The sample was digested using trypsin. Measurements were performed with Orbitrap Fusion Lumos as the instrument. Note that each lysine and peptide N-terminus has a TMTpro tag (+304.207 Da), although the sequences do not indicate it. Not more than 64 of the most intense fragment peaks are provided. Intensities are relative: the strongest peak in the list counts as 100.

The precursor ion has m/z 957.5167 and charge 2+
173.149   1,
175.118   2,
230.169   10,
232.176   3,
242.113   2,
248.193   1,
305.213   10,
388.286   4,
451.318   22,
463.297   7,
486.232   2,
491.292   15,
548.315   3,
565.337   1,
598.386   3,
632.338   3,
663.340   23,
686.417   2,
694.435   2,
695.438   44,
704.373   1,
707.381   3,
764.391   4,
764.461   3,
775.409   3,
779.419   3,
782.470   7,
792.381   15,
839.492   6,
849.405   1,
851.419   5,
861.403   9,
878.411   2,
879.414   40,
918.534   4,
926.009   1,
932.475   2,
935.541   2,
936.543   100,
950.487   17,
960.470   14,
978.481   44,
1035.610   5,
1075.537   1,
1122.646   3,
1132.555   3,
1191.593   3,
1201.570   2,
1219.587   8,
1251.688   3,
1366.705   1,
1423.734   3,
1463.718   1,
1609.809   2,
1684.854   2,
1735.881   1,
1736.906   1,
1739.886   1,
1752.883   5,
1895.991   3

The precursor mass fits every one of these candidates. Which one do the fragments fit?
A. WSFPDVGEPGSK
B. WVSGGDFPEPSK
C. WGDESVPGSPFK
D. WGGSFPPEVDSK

Result: C, WGDESVPGSPFK. Matching b and y ions: 4 for A, 5 for B, 21 for C and 6 for D.

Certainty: 99%
Peak identities: 451.318 [y1+ +K], 598.386 [y2+ +F], 695.438 [y3+ +P], 782.470 [y4+ +S], 839.492 [y5+ +G], 936.543 [y6+ +P], 1035.610 [y7+ +V], 1122.646 [y8+ +S], 1251.688 [y9+ +E], 1366.705 [y10+ +D], 1423.734 [y11+ +G], 491.292 [b1+ +W], 548.315 [b2+ +G], 663.340 [b3+ +D], 792.381 [b4+ +E], 879.414 [b5+ +S], 978.481 [b6+ +V], 1075.537 [b7+ +P], 1132.555 [b8+ +G], 1219.587 [b9+ +S], 1463.718 [b11+ +PF], 764.461 [y4-H2O+], 918.534 [y6-H2O+], 861.403 [b5-H2O+], 960.470 [b6-H2O+], 1201.570 [b9-H2O+], 463.297 [a1+], 764.391 [a4+], 851.419 [a5+], 950.487 [a6+], 1191.593 [a9+], 242.113 [PGS internal], 486.232 [PGSPF internal], 305.213 [cleaved tag]